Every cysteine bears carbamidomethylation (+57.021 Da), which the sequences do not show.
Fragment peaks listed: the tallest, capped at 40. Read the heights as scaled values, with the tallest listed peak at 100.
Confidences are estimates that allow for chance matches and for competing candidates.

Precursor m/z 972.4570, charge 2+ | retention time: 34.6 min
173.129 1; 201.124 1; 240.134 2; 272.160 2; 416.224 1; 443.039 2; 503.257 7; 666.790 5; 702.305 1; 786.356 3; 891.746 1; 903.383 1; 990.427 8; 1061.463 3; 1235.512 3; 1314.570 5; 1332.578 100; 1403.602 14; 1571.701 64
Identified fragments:
  416.224 y4
  503.257 y5 +S
  903.383 y10
  990.427 y11 +S
  1061.463 y12 +A
  1235.512 y14 +SS
  1332.578 y15 +P
  666.790 y15++
  1403.602 y16 +A
  702.305 y16++
  1571.701 y18 +PA
  786.356 y18++
  201.124 b2 +SI
  272.160 b3 +A
  1314.570 y15-H2O
  173.129 a2
  240.134 int(PAA)
Possible sequences:
* SIATPAAPSSASGGGNDSPSGR (firm, 99%)
Molecular formula: C77H126N26O33 | Bond coverage: 11 of 21 | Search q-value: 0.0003

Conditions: The specimen is from Chlamydomonas reinhardtii. Recorded for this sample: material: isolated lipid droplets; treatment: nitrogen starvation; genotype: abhd1-2 knockout. Enzymatic digestion was performed using trypsin. Measurements were performed with Q Exactive HF as the instrument.